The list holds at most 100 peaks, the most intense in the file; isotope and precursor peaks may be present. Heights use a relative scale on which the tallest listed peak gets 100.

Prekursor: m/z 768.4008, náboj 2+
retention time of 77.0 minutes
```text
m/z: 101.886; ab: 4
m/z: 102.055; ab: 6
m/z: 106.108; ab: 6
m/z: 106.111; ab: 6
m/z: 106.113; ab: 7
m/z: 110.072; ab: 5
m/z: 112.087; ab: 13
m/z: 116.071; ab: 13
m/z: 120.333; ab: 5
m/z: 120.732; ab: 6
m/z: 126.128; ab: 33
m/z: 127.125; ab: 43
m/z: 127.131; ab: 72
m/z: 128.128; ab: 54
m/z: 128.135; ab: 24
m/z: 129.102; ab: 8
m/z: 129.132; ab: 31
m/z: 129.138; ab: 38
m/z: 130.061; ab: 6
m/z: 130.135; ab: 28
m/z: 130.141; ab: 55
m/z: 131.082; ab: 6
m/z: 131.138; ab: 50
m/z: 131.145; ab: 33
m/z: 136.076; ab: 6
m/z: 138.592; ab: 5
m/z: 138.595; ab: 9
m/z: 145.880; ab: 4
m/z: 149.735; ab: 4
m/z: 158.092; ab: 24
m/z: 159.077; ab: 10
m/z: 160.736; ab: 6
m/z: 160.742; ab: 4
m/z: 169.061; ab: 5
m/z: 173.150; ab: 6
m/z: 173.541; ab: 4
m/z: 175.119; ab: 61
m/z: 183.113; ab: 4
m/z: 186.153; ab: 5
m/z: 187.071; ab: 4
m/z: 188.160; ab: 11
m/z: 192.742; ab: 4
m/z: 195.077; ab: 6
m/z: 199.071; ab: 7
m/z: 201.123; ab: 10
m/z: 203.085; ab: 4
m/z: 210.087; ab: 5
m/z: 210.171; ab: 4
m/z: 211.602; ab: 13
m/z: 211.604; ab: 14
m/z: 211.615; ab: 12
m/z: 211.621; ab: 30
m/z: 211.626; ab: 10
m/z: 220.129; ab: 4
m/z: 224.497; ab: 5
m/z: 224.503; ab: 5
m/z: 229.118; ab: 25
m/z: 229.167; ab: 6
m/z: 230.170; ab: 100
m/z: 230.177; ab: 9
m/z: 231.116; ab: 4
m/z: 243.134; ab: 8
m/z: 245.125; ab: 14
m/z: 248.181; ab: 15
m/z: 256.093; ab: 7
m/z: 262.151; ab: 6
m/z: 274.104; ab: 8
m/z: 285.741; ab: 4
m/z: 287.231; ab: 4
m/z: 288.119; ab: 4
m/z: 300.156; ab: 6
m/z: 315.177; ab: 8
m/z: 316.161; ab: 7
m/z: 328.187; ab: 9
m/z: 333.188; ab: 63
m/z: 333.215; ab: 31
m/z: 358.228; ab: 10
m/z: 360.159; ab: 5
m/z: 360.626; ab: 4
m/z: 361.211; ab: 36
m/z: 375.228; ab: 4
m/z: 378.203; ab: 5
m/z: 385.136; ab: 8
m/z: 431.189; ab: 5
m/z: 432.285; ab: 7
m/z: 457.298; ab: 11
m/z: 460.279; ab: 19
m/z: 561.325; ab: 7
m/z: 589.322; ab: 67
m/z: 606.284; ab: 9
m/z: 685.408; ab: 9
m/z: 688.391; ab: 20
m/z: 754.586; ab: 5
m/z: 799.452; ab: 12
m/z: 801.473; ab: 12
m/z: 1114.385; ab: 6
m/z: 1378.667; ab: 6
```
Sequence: (+229.16)-MVEVLEGTDASR 0.99
Modifications: a TMT 6/10/11-plex tag on the N-terminus
Backbone bonds with an ion: 9 of 11
Order not shown by the fragments: G7-D9
Fragment annotation: E immonium (102.06), R-NH3 immonium (112.09), tag reporter (126.13), tag reporter (127.13), tag reporter (127.13), tag reporter (128.13), tag reporter (128.14), tag reporter (129.13), tag reporter (129.14), tag reporter (130.14), tag reporter (130.14), int GT-CO (131.08), tag reporter (131.14), tag reporter (131.15), y1-NH3 (158.09), int GT (159.08), int EG-H2O (169.06), y1 (175.12), int EG (187.07), int VE-CO (201.12), int VE (229.12), whole tag (230.17), int LE (243.13), y2-NH3 (245.13), int GTD-H2O (256.09), y2 (262.15), int GTD (274.10), int EGT (288.12), int LEG (300.16), y3-H2O (315.18), y3-NH3 (316.16), int VEV (328.19), y3 (333.19), a1 (333.22), b1 (361.21), y4-NH3 (431.19), a2 (432.29), b2 (460.28), a3 (561.33), b3 (589.32), y6 (606.28), b4 (688.39), b5 (801.47)

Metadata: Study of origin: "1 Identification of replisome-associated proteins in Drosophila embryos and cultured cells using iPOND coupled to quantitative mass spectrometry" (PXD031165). Sample origin: Drosophila melanogaster. Recorded for this sample: material: whole embryos; time: 3-5 h after egg laying (post-MZT); extract: iPOND streptavidin pull-down of EdU-labelled nascent chromatin; multiplexed conditions: EdU pulse and thymidine chase replicates. Digestion: trypsin. Fragmentation | HCD.